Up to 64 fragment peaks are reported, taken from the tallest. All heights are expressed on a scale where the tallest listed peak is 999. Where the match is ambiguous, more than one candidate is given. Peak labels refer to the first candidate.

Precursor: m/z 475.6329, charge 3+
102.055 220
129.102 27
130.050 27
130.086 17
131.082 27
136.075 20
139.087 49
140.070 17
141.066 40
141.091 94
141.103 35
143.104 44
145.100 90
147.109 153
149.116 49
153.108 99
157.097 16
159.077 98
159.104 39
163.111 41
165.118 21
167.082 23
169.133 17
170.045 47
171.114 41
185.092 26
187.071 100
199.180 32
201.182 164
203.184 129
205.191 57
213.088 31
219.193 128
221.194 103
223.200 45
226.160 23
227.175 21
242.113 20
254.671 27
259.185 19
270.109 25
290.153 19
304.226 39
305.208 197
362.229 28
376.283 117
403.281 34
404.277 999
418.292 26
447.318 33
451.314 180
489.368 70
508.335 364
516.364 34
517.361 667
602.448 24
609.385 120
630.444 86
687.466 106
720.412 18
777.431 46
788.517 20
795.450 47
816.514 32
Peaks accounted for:
- 451.314: y1
- 226.160: y1 2+
- 508.335: y2
- 254.671: y2 2+
- 609.385: y3
- 795.450: y5
- 404.277: b1
- 517.361: b2
- 630.444: b3
- 687.466: b4
- 816.514: b5
- 720.412: y4-H2O
- 777.431: y5-H2O
- 376.283: a1
- 489.368: a2
- 602.448: a3
- 788.517: a5
- 131.082: internal TG-CO
- 141.066: internal TG-H2O
- 159.077: internal TG
- 187.071: internal GE
- 199.180: internal LL-CO
- 227.175: internal LL
- 102.055: imm. E
- 305.208: whole tag
Matches:
1. [iTRAQ8plex]-VLLGETGK[iTRAQ8plex] [0.99]
Modified residues: an iTRAQ 8-plex tag on the N-terminus and an iTRAQ 8-plex tag on K8
Elemental formula: C50[13C]14H113N15[15N]2O18
Precursor mass error: -6.4 ppm
Intensity explained: 66%
Backbone bonds with an ion: 7 of 7
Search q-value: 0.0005
Order not fixed by the main ion series: none

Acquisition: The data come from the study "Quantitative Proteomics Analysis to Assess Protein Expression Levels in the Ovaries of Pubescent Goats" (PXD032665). Species of origin: Capra hircus. Experimental condition: strain: Anhui white goat; material: ovary; itraq mix: prepubertal and pubertal ovaries. Protein digestion was performed with trypsin. Tandem mass spectra were obtained on Q Exactive HF.